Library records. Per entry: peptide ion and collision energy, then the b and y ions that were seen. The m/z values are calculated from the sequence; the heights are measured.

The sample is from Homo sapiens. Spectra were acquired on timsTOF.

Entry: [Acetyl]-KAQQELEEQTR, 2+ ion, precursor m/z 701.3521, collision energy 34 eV
[276.167, 67] = y2
[404.225, 81] = y3
[498.267, 26] = b4
[533.268, 61] = y4
[627.310, 39] = b5
[662.310, 72] = y5
[740.394, 27] = b6
[775.394, 69] = y6
[869.436, 90] = b7
[904.437, 100] = y7
[998.479, 54] = b8
[1032.496, 71] = y8
[1126.537, 37] = b9
[1160.554, 75] = y9
[1227.585, 27] = b10
[1231.591, 47] = y10

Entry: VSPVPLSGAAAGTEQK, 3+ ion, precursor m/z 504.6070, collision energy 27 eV
[460.228, 55] = y10^2
[593.366, 100] = b6
[614.830, 41] = y13^2
[633.320, 49] = y6
[706.873, 39] = y15^2
[775.394, 52] = y8
[808.456, 23] = b9
[832.416, 34] = y9
[919.448, 19] = y10

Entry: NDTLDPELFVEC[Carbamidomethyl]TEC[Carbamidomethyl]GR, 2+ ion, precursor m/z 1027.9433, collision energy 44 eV
[392.171, 86] = y3
[444.209, 100] = b4
[521.214, 87] = y4
[559.236, 72] = b5
[622.261, 75] = y5
[782.292, 34] = y6
[785.331, 28] = b7
[898.415, 40] = b8
[911.335, 91] = y7
[1010.403, 47] = y8
[1157.471, 98] = y9
[1270.555, 74] = y10

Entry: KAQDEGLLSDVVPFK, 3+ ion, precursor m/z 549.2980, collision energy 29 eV
[328.198, 54] = b3
[371.690, 32] = b7^2
[391.234, 83] = y3
[396.219, 55] = y7^2
[443.225, 27] = b4
[452.761, 67] = y8^2
[471.748, 44] = b9^2
[490.302, 62] = y4
[529.262, 87] = b10^2
[572.267, 21] = b5
[589.371, 29] = y5
[629.289, 94] = b6
[704.398, 50] = y6
[742.373, 100] = b7
[759.396, 14] = y14^2
[791.430, 62] = y7
[855.457, 22] = b8
[904.514, 30] = y8
[1057.516, 21] = b10
[1156.584, 23] = b11